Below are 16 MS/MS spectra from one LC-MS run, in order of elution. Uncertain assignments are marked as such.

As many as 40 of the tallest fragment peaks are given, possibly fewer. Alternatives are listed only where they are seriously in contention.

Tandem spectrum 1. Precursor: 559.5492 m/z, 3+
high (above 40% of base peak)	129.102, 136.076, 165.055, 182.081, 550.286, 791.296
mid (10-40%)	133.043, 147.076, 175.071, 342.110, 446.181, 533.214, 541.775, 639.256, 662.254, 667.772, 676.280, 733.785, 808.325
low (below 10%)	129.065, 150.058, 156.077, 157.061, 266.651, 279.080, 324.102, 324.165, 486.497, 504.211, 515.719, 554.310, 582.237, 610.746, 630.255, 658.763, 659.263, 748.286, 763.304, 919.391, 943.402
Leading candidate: RC[Carbamidomethyl]ESEEKEDGGGC[Carbamidomethyl]Y as its M+1 isotope, firm, 99%
Marked peaks: y1 at 182.081 | imm(Y) at 136.076 | b6 at 791.296 | imm(C(cam)) at 133.043 | b5 at 662.254 | b3 at 446.181 | b12²⁺ at 667.772 | b4 at 533.214 | y2 at 342.110 | b11²⁺ at 639.256 | b12-NH3²⁺ at 659.263 | b12-H2O²⁺ at 658.763 | b10²⁺ at 610.746 | b8-H2O²⁺ at 515.719 | a6 at 763.304 | b7 at 919.391 | b11-H2O²⁺ at 630.255 | b9²⁺ at 582.237 | y2-H2O at 324.102

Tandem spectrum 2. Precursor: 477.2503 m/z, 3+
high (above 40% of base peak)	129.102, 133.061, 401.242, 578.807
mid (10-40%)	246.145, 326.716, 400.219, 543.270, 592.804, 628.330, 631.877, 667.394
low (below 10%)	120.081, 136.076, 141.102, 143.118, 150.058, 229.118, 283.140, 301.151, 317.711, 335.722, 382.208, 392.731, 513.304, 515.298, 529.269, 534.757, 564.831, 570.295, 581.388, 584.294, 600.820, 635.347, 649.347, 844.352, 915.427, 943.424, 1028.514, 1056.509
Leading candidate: KIDGSERQNGVLN, good, 90%
Marked peaks: y1 at 133.061 | b11²⁺ at 592.804 | b10²⁺ at 543.270 | y2 at 246.145 | y2-NH3 at 229.118 | y10-NH3 at 1056.509 | b11-NH3²⁺ at 584.294 | b12²⁺ at 649.347 | b10-NH3²⁺ at 534.757 | b9 at 1028.514

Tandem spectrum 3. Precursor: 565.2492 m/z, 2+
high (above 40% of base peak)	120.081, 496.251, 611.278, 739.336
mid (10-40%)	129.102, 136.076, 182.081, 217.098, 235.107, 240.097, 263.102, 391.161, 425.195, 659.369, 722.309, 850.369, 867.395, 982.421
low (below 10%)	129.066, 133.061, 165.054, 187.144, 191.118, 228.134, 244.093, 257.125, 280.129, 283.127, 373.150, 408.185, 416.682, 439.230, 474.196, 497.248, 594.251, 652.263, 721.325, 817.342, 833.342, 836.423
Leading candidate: FDQQN[Deamidated]GRTY, firm, 99%
Marked peaks: imm(F) at 120.081 | y5 at 611.278 | y6 at 739.336 | y4 at 496.251 | y7-H2O²⁺ at 425.195 | y7 at 867.395 | b2 at 263.102 | y8 at 982.421 | y7-NH3 at 850.369 | a2 at 235.107 | y6-NH3 at 722.309 | y1 at 182.081 | b3 at 391.161 | imm(Y) at 136.076 | int(DQ) at 244.093 | y2 at 283.127 | int(QQ) at 257.125 | y6-H2O at 721.325 | y3 at 439.230 | b3-H2O at 373.150 | y5-NH3 at 594.251

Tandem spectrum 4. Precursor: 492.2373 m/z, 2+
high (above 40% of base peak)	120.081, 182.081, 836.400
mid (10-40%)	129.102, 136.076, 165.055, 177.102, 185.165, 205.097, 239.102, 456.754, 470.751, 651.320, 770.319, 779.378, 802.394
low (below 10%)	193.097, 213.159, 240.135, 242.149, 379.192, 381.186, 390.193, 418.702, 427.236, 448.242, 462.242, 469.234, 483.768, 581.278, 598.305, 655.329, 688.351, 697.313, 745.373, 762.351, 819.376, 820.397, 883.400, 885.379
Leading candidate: FGQGR[Dimethyl]GGGGY, good, 85% or another sequence or form, speculative, 15%
Marked peaks: imm(F) at 120.081 | y9 at 836.400 | y1 at 182.081 | y7 at 651.320 | imm(Y) at 136.076 | y8 at 779.378 | b2 at 205.097 | b9 at 802.394 | a2 at 177.102 | y2 at 239.102 | b8 at 745.373 | y9²⁺ at 418.702 | y9-NH3 at 819.376 | y8-NH3 at 762.351 | y8²⁺ at 390.193 | b7 at 688.351

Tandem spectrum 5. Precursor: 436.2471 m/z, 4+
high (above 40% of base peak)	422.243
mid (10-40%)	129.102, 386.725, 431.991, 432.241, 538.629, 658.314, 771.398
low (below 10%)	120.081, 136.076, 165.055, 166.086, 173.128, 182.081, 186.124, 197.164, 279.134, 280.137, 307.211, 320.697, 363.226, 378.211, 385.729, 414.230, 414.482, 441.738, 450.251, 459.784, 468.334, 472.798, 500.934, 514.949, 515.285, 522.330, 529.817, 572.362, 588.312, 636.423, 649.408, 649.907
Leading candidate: KLSGREIDVRIDRNA, good, 90%
Marked peaks: y7²⁺ at 422.243 | y14³⁺ at 538.629 | precursor-NH3⁴⁺ isotope at 432.241 | precursor-NH3⁴⁺ at 431.991 | b8-NH3²⁺ at 441.738 | y13³⁺ at 500.934 | b8²⁺ at 450.251 | y5 at 588.312

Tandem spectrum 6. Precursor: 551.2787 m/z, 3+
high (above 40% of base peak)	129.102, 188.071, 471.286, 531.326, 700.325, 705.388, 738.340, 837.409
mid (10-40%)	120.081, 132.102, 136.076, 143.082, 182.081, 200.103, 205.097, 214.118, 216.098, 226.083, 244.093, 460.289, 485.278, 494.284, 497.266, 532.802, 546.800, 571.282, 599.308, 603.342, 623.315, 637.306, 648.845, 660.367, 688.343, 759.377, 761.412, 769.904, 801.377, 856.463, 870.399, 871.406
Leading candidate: RIEGDETSTEAATRL as its M+3 isotope, firm, 99%
Marked peaks: y14-NH3²⁺ at 738.340 | y5 at 531.326 | b6 at 700.325 | y4 at 460.289 | b5 at 571.282 | y6 at 660.367 | b8-H2O isotope at 871.406 | b8-H2O at 870.399 | b7 at 801.377 | y7 at 761.412 | y1 at 132.102

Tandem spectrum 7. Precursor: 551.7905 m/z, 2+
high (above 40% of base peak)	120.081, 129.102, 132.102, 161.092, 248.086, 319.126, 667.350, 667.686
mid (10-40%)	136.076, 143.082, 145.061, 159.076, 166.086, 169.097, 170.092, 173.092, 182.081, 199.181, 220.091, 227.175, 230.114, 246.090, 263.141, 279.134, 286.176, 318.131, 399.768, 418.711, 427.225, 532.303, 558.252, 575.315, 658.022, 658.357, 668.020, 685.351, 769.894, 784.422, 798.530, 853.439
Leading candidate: ILDQTNVSAAA, good, 90%
Marked peaks: y2 at 161.092 | b6-H2O at 667.350 | a2 at 199.181 | b2 at 227.175 | b6 at 685.351 | b8-H2O at 853.439 | b7 at 784.422 | y2-H2O at 143.082 | int(SAA) at 230.114

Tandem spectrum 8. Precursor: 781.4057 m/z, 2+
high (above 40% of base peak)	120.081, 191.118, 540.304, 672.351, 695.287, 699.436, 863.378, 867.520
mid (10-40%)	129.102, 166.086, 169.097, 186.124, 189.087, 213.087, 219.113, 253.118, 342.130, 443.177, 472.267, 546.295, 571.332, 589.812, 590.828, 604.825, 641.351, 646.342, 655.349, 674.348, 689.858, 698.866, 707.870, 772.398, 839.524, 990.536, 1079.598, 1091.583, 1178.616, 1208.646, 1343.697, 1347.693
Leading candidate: AFPRVKPAPDETSF, firm, 99%
Marked peaks: b6 at 699.436 | a2 at 191.118 | b8 at 867.520 | y6 at 695.287 | y8 at 863.378 | b10²⁺ at 540.304 | imm(F) at 120.081 | y12²⁺ at 672.351 | b12²⁺ at 655.349 | b2 at 219.113 | int(PDE) at 342.130 | b13²⁺ at 698.866 | precursor-H2O²⁺ at 772.398 | b11²⁺ at 604.825 | y2 at 253.118 | y12 at 1343.697 | b10 at 1079.598 | a8 at 839.524 | b11 at 1208.646 | b13-H2O²⁺ at 689.858 | int(PD) at 213.087 | b12-H2O²⁺ at 646.342 | int(PDET) at 443.177 | int(PA) at 169.097 | y1 at 166.086 | b5 at 571.332 | int(TS) at 189.087 | b4 at 472.267

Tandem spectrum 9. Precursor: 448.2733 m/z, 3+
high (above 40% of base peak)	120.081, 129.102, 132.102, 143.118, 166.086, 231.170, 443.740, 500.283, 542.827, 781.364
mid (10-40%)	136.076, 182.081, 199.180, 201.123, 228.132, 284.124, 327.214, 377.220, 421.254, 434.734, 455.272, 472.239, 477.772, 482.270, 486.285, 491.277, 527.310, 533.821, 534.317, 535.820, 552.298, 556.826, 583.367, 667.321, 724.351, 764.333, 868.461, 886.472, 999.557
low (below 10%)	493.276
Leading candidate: RAVQKTSDLIVL, firm, 99%
Marked peaks: y1 at 132.102 | b9²⁺ at 500.283 | b8²⁺ at 443.740 | y2 at 231.170 | b4 at 455.272 | b8 at 886.472 | b9-H2O²⁺ at 491.277 | b3 at 327.214 | b10²⁺ at 556.826 | b5 at 583.367 | b9 at 999.557 | b8-H2O at 868.461 | int(VQ) at 228.132 | b7-H2O²⁺ at 377.220 | b8-H2O²⁺ at 434.734

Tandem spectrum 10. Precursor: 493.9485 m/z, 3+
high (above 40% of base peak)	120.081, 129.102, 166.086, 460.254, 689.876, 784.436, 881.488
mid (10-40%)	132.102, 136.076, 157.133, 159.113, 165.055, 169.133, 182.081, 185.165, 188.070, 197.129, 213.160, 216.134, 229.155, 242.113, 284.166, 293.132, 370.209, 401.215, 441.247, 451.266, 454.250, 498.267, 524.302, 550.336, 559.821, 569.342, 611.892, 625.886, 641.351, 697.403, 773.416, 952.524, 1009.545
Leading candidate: VPGSKGAPSFVRLY as its M+2 isotope, good, 90%
Marked peaks: imm(F) at 120.081 | y13³⁺ at 460.254 | y7 at 881.488 | y13²⁺ at 689.876 | y6 at 784.436 | y9 at 1009.545 | y5 at 697.403 | y7²⁺ at 441.247 | y4 at 550.336 | int(PGSKGA) at 498.267 | y12²⁺ at 641.351 | imm(Y) at 136.076 | y1 at 182.081 | a2 at 169.133 | int(PGSK) at 370.209 | y3 at 451.266 | y8 at 952.524 | b2 at 197.129 | int(PGS) at 242.113 | int(SK) at 216.134

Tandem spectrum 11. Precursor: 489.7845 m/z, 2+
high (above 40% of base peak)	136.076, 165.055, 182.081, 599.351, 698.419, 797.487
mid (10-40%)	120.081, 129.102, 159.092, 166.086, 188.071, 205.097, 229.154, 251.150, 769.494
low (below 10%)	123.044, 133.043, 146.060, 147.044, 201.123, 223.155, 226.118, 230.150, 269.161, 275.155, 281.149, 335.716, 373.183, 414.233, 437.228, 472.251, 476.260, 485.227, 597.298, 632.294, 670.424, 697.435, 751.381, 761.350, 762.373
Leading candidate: TRIIDVVY, fair, 70% or another sequence or form, speculative, 30%
Marked peaks: b6 at 698.419 | b5 at 599.351 | y1 at 182.081 | b7 at 797.487 | imm(Y) at 136.076 | a7 at 769.494 | y2 at 281.149 | a6 at 670.424

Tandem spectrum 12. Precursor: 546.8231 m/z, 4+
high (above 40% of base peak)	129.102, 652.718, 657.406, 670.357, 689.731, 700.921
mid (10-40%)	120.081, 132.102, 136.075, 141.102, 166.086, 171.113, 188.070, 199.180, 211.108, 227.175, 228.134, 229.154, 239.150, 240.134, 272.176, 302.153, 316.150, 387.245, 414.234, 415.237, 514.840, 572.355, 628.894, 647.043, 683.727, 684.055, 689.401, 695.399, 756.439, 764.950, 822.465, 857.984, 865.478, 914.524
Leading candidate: VQKLADQSGLDVIRIRKPF as its M+1 isotope, firm, 99%
Marked peaks: y12²⁺ at 700.921 | y11²⁺ at 657.406 | y17³⁺ at 652.718 | y15²⁺ at 857.984 | y16²⁺ at 914.524 | y13-NH3²⁺ at 756.439 | y13²⁺ at 764.950 | y8²⁺ at 514.840 | imm(F) at 120.081 | y14²⁺ at 822.465 | b2 at 228.134 | y1 at 166.086 | y9²⁺ at 572.355 | y18³⁺ at 695.399 | y10²⁺ at 628.894 | int(GL) at 171.113 | b2-NH3 at 211.108

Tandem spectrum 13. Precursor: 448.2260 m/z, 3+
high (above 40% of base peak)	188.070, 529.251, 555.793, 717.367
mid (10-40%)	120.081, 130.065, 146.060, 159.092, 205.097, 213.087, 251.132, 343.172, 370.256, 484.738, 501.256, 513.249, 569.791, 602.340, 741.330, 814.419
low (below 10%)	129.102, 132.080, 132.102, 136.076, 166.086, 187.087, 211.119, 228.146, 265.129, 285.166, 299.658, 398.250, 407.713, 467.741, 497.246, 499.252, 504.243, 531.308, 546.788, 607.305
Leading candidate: ARDWPDARGIW, firm, 99%
Marked peaks: b4 at 529.251 | y6 at 717.367 | b3 at 343.172 | b9²⁺ at 513.249 | y5 at 602.340 | b6 at 741.330 | imm(W) at 159.092 | y1 at 205.097 | b10²⁺ at 569.791 | a4 at 501.256 | int(PD) at 213.087 | y7 at 814.419 | b8²⁺ at 484.738 | b2-NH3 at 211.119 | y7²⁺ at 407.713 | int(ARGI) at 398.250 | b2 at 228.146 | int(ARG) at 285.166 | b4²⁺ at 265.129 | y4 at 531.308 | int(PDARG) at 497.246 | y1-H2O at 187.087 | b9-H2O²⁺ at 504.243

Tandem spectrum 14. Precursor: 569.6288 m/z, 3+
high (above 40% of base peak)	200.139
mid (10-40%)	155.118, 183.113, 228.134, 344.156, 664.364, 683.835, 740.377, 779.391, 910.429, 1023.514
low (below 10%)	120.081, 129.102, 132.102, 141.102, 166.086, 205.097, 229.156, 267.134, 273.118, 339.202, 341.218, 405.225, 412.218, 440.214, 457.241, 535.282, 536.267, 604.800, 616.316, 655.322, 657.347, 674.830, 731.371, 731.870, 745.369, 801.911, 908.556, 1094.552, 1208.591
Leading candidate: NILGTNAIMDKMRVM, firm, 99%
Marked peaks: a2 at 200.139 | y13²⁺ at 740.377 | y7 at 910.429 | y12²⁺ at 683.835 | b2 at 228.134 | y8 at 1023.514 | y6 at 779.391 | y5 at 664.364 | int(GTNA) at 344.156 | y9 at 1094.552 | y10²⁺ at 604.800 | y4 at 536.267 | y11²⁺ at 655.322 | y13-NH3²⁺ at 731.870 | b3 at 341.218 | y3 at 405.225 | y13-H2O²⁺ at 731.371 | y12-H2O²⁺ at 674.830 | y10 at 1208.591 | int(GTN) at 273.118

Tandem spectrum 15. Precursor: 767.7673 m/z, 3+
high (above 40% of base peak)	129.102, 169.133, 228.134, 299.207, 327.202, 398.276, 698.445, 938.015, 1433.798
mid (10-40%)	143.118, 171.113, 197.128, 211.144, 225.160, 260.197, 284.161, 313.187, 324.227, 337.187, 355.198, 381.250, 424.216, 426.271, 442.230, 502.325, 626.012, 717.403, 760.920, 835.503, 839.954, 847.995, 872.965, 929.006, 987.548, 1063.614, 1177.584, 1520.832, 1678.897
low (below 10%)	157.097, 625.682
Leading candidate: GLGVVPVSASPSSVEVHPVLEKL as its M+1 isotope, firm, 99%
Marked peaks: b4 at 327.202 | y18²⁺ at 938.015 | a4 at 299.207 | y13 at 1433.798 | a5 at 398.276 | int(GV-CO) at 129.102 | y6 at 698.445 | b3 at 228.134 | int(VP-CO) at 169.133 | int(VP) at 197.128 | b5 at 426.271 | int(PVSAS) at 442.230 | y16²⁺ at 839.954 | y13²⁺ at 717.403 | int(PVS) at 284.161 | y14 at 1520.832 | y7 at 835.503 | y16 at 1678.897 | y14²⁺ at 760.920 | int(PVSA) at 355.198 | b2 at 171.113 | y19²⁺ at 987.548 | a2 at 143.118 | y2 at 260.197 | y9 at 1063.614 | y18-H2O²⁺ at 929.006 | y4 at 502.325 | int(GV) at 157.097

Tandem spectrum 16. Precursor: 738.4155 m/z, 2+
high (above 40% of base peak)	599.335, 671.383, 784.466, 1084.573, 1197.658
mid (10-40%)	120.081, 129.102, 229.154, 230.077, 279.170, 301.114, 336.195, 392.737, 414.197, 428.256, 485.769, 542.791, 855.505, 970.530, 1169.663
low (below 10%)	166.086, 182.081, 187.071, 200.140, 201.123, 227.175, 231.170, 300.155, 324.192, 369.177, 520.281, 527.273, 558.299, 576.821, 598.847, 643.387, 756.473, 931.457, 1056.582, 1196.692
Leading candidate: RQATTIIADNIIF, firm, 99%
Marked peaks: b10 at 1084.573 | b7 at 784.466 | b11 at 1197.658 | b6 at 671.383 | b11²⁺ at 599.335 | b9 at 970.530 | y2 at 279.170 | b7²⁺ at 392.737 | a11 at 1169.663 | b8²⁺ at 428.256 | int(ADN) at 301.114 | b8 at 855.505 | int(IADN) at 414.197 | b10²⁺ at 542.791 | b9²⁺ at 485.769 | int(DN) at 230.077 | imm(F) at 120.081 | b6²⁺ at 336.195 | y1 at 166.086 | int(IAD) at 300.155 | b5 at 558.299 | a7 at 756.473 | int(II) at 227.175 | a6 at 643.387 | int(AD) at 187.071 | a10 at 1056.582

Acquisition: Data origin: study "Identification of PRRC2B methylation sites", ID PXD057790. Material from Homo sapiens was analysed. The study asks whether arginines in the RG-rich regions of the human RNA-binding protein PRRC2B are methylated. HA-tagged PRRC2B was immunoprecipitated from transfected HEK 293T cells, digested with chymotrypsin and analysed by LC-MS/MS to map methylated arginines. Experimental condition: strain: HEK 293T; extract: chymotrypsin digest. The digestion used chymotrypsin. Instrument: Q Exactive (fragmentation by HCD).